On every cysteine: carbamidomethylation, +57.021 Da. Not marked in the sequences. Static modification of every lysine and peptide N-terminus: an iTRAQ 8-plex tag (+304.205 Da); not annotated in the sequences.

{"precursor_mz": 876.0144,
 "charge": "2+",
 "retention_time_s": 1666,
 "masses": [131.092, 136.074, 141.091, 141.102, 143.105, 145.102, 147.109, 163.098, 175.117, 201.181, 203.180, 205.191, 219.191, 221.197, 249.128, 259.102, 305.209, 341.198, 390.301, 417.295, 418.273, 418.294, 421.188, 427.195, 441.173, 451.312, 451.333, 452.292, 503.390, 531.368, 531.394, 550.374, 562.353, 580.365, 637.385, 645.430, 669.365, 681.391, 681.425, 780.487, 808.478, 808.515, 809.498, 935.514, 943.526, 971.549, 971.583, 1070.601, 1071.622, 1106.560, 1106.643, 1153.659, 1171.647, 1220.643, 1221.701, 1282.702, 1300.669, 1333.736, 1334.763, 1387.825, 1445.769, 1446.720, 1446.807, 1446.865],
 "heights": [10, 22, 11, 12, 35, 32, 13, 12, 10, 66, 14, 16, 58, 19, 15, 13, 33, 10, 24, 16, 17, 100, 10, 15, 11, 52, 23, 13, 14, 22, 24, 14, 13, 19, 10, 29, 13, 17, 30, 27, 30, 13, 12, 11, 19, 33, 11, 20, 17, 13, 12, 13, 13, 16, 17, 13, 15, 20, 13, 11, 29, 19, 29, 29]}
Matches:
1) LINYYVTEK (99%)
Modifications: only the fixed ones
Chemical formula: C68[13C]14H131N17[15N]2O22
Intensity explained: 39%
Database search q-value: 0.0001
Neutral mass: 1750.014 Da
Order taken from the database: none
Ions assigned:
- 136.074: imm. Y
- 305.209: intact tag
- 390.301: a1
- 418.294: b1
- 441.173: NYY internal
- 451.312: y1
- 503.390: a2
- 562.353: y2-H2O
- 580.365: y2
- 645.430: b3
- 780.487: y4
- 808.478: b4
- 943.526: y5
- 971.549: b5
- 1070.601: b6
- 1153.659: b7-H2O
- 1171.647: b7
- 1220.643: y7
- 1282.702: b8-H2O
- 1333.736: y8

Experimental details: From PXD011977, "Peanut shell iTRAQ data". Sample: Arachis hypogaea. Peptides were generated by digestion with trypsin. What were the spectra measured on? TripleTOF 5600.